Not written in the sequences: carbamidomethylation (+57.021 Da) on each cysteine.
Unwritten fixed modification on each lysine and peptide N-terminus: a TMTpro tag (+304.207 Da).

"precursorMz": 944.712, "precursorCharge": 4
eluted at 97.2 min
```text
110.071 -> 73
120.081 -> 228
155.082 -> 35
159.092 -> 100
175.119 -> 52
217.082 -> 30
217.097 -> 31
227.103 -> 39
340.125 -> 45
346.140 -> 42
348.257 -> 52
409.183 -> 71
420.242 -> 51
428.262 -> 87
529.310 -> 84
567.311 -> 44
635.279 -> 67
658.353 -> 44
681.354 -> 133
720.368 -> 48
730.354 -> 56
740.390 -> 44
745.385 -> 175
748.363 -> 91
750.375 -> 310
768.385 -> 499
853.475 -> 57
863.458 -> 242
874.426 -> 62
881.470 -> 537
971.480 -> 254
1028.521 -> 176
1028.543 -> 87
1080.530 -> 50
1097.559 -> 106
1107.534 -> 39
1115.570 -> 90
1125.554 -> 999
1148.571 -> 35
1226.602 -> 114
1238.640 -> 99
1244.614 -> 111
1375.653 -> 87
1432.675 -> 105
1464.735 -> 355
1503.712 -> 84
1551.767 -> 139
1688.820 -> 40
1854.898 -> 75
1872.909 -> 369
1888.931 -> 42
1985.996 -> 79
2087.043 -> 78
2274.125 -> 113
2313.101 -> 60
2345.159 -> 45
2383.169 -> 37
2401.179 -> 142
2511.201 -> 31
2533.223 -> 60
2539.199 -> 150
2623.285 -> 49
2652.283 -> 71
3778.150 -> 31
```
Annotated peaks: y1+ = 175.119 | y4+ = 428.262 | y5+ = 529.310 | y6+ = 658.353 | y7+ = 745.385 | y8+ = 874.426 | y9+ = 971.480 | y11+ = 1125.554 | y12+ = 1238.640 | y14+ = 1464.735 | y15+ = 1551.767 | y16+ = 1688.820 | y18+ = 1872.909 | y19+ = 1985.996 | y20+ = 2087.043 | y23+ = 2401.179 | b1+ = 420.242 | b2+ = 567.311 | b3+ = 681.354 | b4+ = 768.385 | b5+ = 881.470 | b6+ = 1028.543 | b7+ = 1115.570 | b8+ = 1244.614 | b9+ = 1375.653 | b10+ = 1432.675 | b11+ = 1503.712 | y11-H2O+ = 1107.534 | y18-H2O+ = 1854.898 | y23-H2O+ = 2383.169 | b4-H2O+ = 750.375 | b5-H2O+ = 863.458 | b7-H2O+ = 1097.559 | b8-H2O+ = 1226.602 | a4+ = 740.390 | a5+ = 853.475 | internal-PG = 155.082 | internal-SE = 217.082 | internal-PE = 227.103 | internal-PSHS = 409.183 | internal-PSHSPE = 635.279 | immonium H = 110.071 | immonium F = 120.081 | immonium W = 159.092
Best candidate: DFNSIFSEMGAWTLPSHSPELPGPESETPGVR
P(correct): 99%
Formula: C162[13C]7H252N40[15N]2O54S
Theoretical neutral mass: 3774.8160 Da
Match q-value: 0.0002
Protein match: HCLS1-associated protein X-1 (Hax1, Q7TSE9)
Protein positions: 86-117
Protein's organism: Rattus norvegicus
Residues the ladder does not order: P15-S16, P19-E20, P22-G23, P29-V31

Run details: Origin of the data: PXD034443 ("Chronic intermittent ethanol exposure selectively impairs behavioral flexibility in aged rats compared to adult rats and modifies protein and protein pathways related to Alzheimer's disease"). The sample originates from Rattus norvegicus. Conditions of this sample: material: hippocampus; time: aged (70 weeks old at start); tmt mix: ethanol gavage and water gavage rats; fraction: 6. Protease for the digest: trypsin. Spectrometer: Q Exactive HF.